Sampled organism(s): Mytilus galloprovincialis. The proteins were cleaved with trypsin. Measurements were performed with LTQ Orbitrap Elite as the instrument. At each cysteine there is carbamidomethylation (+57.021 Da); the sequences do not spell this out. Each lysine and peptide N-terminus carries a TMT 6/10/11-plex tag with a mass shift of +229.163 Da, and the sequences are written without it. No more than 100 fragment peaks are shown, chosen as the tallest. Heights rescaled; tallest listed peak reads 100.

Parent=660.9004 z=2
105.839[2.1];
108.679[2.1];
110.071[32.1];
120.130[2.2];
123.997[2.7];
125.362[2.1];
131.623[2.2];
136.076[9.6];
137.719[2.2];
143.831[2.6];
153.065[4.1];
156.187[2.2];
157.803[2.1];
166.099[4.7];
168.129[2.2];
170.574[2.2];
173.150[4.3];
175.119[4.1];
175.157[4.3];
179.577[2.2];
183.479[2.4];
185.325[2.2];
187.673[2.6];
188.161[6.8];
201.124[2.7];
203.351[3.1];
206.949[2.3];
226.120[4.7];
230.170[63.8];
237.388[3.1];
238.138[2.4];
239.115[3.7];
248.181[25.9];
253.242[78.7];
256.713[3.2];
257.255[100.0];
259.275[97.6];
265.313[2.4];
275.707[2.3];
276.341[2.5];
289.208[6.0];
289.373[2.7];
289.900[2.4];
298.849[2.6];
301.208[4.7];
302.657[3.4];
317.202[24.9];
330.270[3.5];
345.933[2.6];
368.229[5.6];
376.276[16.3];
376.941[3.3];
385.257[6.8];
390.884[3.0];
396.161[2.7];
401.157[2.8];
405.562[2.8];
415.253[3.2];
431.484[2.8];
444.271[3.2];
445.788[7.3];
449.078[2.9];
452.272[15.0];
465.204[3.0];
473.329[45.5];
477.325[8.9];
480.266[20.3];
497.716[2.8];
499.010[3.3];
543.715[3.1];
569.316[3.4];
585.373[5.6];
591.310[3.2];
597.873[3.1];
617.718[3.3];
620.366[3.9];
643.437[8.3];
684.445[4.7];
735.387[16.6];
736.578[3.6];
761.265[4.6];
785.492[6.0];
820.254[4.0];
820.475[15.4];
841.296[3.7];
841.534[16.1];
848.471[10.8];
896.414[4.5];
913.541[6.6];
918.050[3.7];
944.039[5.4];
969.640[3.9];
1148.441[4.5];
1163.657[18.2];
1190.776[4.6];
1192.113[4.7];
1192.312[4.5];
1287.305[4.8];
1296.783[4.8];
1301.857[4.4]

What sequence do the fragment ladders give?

A neutral mass of 1319.786 Da follows from the precursor at m/z 660.9004 with charge 2+.

Stepping through the y ions from the C-terminus, beginning from water plus a proton (19.018):
y1 376.276: +357.258 = K(+229.16)
y2 473.329: +97.053 = P
y4 643.437: +170.108 = perhaps A + V, or G + L/I (order unknown)
y6 841.534: +198.097 = perhaps P + T (order unknown)
Gap between the last y ion and the whole peptide (MH+): 479.26 = perhaps S + Y, after taking off the terminal +229.16 (order unknown)

b series, N-terminal residue first, counted from a proton (1.007):
b1 317.202: +316.195 = S with the terminal +229.16
b2 480.266: +163.064 = Y
b ion 735.387: +255.121 = residues not identified by this step
b ion 848.471: +113.084 = L/I
Remaining mass between the last b ion and MH+ - H2O: 454.31 = perhaps K(+229.16) + P (order unknown)

b 735.387 plus y 643.437 differs from the neutral mass plus two protons by 57.02 = G

Sequence with mass gaps: SY[198.097 Da]GLPK. Any L could be I.

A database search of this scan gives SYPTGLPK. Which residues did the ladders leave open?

PT weighs 198.100, for the gap of 198.097.
Whole peptide: calculated 1319.785 Da, measured 1319.786.

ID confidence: 0.98
Fragment ions: imm Y at 136.076, whole tag at 230.170, a1+ at 289.208, b1+ at 317.202, y1+ at 376.276, a2+ at 452.272, y2+ at 473.329, b2+ at 480.266, y4+ at 643.437, b5+ at 735.387, a6+ at 820.475, y6+ at 841.534, b6+ at 848.471